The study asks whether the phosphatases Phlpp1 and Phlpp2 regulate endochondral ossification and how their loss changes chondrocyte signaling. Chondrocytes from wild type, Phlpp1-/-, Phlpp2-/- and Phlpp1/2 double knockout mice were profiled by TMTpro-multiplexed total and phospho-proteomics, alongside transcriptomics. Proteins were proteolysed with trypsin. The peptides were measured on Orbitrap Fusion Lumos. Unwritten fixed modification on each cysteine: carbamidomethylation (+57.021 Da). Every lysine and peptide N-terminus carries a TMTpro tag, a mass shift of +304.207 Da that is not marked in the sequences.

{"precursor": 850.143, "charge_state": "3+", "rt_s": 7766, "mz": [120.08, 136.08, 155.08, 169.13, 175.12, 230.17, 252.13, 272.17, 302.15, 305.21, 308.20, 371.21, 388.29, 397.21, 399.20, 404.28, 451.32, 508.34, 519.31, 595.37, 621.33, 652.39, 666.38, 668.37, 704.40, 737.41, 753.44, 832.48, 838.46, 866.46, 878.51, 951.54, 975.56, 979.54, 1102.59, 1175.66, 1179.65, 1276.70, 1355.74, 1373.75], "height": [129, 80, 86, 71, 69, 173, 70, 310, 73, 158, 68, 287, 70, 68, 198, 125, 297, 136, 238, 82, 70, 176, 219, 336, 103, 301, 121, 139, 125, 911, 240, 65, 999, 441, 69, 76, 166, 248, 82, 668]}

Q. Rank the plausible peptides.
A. VDFAELPVPPGFPPIPGLEPR [near certain]

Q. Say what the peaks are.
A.
imm(F)	120.08
internal-PG	155.08
y1+	175.12
internal-PPG	252.13
y2+	272.17
internal-PGF	302.15
cleaved tag	305.21
internal-PPI	308.20
internal-PGLE	397.21
internal-PPGF	399.20
b1+	404.28
b2+	519.31
b3+	666.38
y6+	668.37
b4+	737.41
a5+	838.46
b5+	866.46
y8+	878.51
a6+	951.54
y9+	975.56
b6+	979.54
b8+	1175.66
y11+	1179.65
y12+	1276.70
y13-H2O+	1355.74
y13+	1373.75

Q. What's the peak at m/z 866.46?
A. At m/z 866.46 the ion is b5+, which denotes the first 5 residues (VDFAE), charge 1+.